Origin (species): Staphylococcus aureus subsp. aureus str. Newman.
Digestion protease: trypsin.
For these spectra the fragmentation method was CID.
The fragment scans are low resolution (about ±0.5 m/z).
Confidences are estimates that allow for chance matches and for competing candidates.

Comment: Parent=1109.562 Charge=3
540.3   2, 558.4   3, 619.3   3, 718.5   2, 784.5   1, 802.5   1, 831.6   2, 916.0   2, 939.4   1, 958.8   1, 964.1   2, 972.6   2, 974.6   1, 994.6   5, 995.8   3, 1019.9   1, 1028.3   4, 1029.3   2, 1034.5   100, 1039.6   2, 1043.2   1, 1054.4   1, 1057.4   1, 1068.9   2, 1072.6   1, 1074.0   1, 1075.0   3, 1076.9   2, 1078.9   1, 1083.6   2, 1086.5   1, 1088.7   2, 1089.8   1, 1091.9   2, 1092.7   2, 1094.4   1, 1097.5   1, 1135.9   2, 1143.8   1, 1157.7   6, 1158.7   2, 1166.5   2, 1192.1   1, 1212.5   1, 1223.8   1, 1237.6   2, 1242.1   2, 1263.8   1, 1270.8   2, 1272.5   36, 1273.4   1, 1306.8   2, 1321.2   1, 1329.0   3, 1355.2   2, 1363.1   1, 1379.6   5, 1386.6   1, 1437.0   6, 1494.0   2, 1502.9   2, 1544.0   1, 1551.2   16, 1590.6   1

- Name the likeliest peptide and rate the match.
  LIPMDTIPDNLNSFNKNEIYYIVC[+57.0215]AGGVR [99%]

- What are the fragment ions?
  619.3 -> y6, 718.5 -> y7, 831.6 -> y8, 994.6 -> y9, 1034.5 -> y27^3, 1076.9 -> b19-H2O^2, 1157.7 -> y10, 1158.7 -> y10 isotope, 1272.5 -> y22^2, 1329.0 -> y23^2, 1379.6 -> y24^2, 1437.0 -> y25^2, 1551.2 -> y27^2

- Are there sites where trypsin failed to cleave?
  Missed sites: 1, after K16.